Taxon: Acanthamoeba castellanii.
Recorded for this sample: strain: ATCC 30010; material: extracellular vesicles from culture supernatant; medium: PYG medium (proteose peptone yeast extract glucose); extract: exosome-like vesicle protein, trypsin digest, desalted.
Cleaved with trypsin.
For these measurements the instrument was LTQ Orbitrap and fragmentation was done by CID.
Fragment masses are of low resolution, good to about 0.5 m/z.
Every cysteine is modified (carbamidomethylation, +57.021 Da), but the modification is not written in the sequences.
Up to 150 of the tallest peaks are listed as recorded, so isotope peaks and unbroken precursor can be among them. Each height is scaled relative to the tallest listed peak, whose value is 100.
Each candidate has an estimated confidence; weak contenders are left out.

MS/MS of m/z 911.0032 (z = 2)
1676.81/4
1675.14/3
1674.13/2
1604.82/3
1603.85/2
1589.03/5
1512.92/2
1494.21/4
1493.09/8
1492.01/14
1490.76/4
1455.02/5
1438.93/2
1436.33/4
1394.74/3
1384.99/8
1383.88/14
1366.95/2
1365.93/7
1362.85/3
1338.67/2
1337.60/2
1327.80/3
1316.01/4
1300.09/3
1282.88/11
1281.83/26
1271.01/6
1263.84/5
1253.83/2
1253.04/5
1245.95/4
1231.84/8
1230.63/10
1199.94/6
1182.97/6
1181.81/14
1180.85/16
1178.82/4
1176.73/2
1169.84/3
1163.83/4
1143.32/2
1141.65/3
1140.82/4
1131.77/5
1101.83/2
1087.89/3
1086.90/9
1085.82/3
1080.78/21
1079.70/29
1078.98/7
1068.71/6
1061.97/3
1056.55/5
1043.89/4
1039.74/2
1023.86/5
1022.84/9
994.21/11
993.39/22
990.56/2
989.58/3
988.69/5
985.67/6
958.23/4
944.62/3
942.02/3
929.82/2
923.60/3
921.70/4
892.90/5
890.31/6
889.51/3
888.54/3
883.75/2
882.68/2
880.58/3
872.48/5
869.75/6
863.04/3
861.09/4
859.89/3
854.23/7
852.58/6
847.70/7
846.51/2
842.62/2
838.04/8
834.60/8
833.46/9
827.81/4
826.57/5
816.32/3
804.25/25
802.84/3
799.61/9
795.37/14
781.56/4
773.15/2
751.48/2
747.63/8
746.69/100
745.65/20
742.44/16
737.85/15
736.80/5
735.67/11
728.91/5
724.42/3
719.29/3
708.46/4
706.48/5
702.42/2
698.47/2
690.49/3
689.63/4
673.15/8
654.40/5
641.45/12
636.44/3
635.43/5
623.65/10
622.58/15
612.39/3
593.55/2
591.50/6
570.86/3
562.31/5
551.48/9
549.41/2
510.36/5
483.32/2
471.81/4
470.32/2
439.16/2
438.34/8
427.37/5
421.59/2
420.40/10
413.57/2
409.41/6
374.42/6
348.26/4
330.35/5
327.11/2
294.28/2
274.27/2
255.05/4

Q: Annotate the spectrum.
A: y3 +QYK = 438.34, y4 +I = 551.48, y5 +A = 622.58, y6 +L = 735.67, y8 +SV = 921.70, y9 +T = 1022.84, y10 +G = 1079.70, y11 +T = 1180.85, y12 +T = 1281.83, y14 +PI = 1492.01, y14²⁺ = 746.69, y15²⁺ +D = 804.25, b3 +TLD = 330.35, b4 +P = 427.37, b6 +IT = 641.45, b7 +T = 742.44, b8 +G = 799.61, b11 +TSV = 1086.90, b12 +L = 1199.94, b14 +AI = 1383.88, b16 +QY = 1675.14, y3-H2O = 420.40, y11-NH3 = 1163.83, y12-H2O = 1263.84, y14-H2O²⁺ = 737.85, y15-H2O = 1589.03, y15-H2O²⁺ = 795.37, b4-H2O = 409.41, b8-H2O = 781.56, b9-H2O = 882.68, b11-H2O = 1068.71, b14-H2O = 1365.93, y3-H2O 13C = 421.59, y3 13C = 439.16, y6 13C = 736.80, y9 13C = 1023.86, y10 13C = 1080.78, b11 13C = 1087.89, y12 13C = 1282.88, b14-H2O 13C = 1366.95, b14 13C = 1384.99, y14 13C = 1493.09

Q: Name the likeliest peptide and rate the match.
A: TLDPITTGTSVLAIQYK (99%)

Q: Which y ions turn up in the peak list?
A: y3, y4, y5, y6, y8, y9, y10, y11, y12, y14 and y15.

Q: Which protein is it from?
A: Proteasome subunit beta (ACA1_159830, L8HAD3), residues 47 to 63.

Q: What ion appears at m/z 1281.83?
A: The peak at m/z 1281.83 is y12: the last 12 residues (TTGTSVLAIQYK), charge 1+.